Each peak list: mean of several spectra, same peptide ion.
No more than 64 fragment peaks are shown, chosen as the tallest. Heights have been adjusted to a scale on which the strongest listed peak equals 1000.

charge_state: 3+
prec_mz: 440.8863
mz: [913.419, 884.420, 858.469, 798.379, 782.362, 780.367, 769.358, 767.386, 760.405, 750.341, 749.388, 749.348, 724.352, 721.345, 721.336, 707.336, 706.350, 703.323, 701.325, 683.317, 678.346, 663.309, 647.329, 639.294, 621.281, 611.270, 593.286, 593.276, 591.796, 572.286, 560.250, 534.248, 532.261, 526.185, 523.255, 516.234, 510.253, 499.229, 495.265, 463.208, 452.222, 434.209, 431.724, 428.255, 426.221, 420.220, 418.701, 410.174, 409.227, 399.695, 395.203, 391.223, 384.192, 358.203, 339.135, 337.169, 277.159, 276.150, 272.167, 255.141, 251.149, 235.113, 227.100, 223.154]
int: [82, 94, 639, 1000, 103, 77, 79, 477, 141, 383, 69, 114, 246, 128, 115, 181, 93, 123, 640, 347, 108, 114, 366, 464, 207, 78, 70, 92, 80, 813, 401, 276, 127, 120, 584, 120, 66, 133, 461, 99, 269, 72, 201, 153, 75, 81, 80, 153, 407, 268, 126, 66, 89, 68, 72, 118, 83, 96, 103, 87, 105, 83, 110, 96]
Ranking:
- HLGSGAPEYHPR - 99%
Modified residues: none; Calculated mass: 1319.6371 Da
Ion assignments:
* 272.167 = y2
* 409.227 = y3
* 572.286 = y4
* 701.325 = y5
* 798.379 = y6
* 399.695 = y6^2+
* 251.149 = b2
* 395.203 = b4
* 452.222 = b5
* 523.255 = b6
* 749.348 = b8
* 255.141 = y2-NH3
* 683.317 = y5-H2O
* 780.367 = y6-H2O
* 434.209 = b5-H2O
* 516.234 = b10-H2O^2+
* 223.154 = a2
* 495.265 = a6
* 721.345 = a8
* 227.100 = internal-PE
* 235.113 = internal-HP

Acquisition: Source organism: Zea mays. Fragmentation = CID.